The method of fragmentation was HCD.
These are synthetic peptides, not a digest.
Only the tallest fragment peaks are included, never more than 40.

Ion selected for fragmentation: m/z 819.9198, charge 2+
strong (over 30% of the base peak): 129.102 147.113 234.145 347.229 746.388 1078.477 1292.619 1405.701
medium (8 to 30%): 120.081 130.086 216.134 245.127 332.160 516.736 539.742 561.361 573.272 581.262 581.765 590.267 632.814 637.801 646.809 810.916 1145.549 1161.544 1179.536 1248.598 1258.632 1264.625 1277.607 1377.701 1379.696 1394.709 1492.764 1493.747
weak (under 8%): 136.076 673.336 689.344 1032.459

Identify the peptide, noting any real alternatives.
FPSMC[Carbamidomethyl]ARLDTIISK
Estimated confidence: 99%
Not ruled out: none close

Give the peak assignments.
234.145 [y2], 129.102 [y1-H2O], 1292.619 [b11], 347.229 [y3], 746.388 [y13++], 147.113 [y1], 1405.701 [b12], 1078.477 [b9], 1179.536 [b10], 1377.701 [y12-NH3], 590.267 [b10++], 120.081 [immonium F], 216.134 [y2-H2O], 561.361 [y5], 1264.625 [a11], 130.086 [y1-NH3], 810.916 [precursor-H2O++], 646.809 [b11++], 245.127 [b2], 1394.709 [y12], 581.765 [b10-H2O++ isotope], 581.262 [b10-H2O++], 332.160 [b3], 539.742 [b9++], 637.801 [b11-H2O++], 689.344 [y12-NH3++]

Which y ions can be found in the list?
y1, y2, y3, y5, y12 and y13.